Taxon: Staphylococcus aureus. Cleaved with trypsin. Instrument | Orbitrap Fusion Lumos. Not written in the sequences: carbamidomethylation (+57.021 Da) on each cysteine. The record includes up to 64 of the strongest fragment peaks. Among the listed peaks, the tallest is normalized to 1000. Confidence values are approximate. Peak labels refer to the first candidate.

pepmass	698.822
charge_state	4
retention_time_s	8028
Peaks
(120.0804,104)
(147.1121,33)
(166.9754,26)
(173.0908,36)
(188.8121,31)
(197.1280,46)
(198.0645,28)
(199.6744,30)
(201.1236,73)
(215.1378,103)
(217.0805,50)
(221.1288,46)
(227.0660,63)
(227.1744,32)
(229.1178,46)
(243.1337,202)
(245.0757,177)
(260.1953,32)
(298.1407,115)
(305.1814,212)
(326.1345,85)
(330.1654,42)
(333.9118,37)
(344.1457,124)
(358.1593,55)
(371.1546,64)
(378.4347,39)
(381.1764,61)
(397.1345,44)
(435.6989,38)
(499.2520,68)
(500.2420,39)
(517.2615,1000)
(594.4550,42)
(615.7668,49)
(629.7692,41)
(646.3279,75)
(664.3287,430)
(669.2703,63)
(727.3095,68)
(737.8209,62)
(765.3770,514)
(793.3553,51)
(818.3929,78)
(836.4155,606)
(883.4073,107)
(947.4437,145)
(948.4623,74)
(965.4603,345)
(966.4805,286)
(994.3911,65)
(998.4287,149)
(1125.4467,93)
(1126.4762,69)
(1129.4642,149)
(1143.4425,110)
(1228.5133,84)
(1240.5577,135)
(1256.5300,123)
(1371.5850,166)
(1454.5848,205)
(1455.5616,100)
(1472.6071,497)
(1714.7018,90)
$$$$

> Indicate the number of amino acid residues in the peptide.
25 residues.

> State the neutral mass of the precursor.
The expression (m/z − 1.00728) × 4 evaluates to 2791.259 Da.

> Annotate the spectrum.
147.1121 is y1, 305.1814 is y3, 517.2615 is y5, 664.3287 is y6, 765.3770 is y7, 836.4155 is y8, 965.4603 is y9, 245.0757 is b2, 344.1457 is b3, 1143.4425 is b10, 1256.5300 is b11, 1472.6071 is b13, 793.3553 is b14^2, 499.2520 is y5-18, 947.4437 is y9-18, 227.0660 is b2-18, 326.1345 is b3-18, 994.3911 is b9-18, 1125.4467 is b10-18, 1454.5848 is b13-18, 217.0805 is a2, 173.0908 is int. AT, 197.1280 is int. IT-18, 201.1236 is int. VE-28, 215.1378 is int. IT, 229.1178 is int. VE, 243.1337 is int. IE, 330.1654 is int. ITD, 358.1593 is int. DIE, 371.1546 is int. PDGT, 120.0804 is F immonium

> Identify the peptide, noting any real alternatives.
EDVMDGVEHMITDIEIEATFPDGTK
ID confidence: 0.99
Not ruled out: -

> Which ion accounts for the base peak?
Ion y5 is the peak at m/z 517.2615: the last 5 residues (PDGTK), charge 1+.

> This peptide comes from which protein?
Urease subunit gamma (ureA, P67718), residues 67 to 91.

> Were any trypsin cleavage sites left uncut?
No, none.

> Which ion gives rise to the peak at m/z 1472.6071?
The m/z 1472.6071 peak is b13, meaning the first 13 residues (EDVMDGVEHMITD), charge 1+.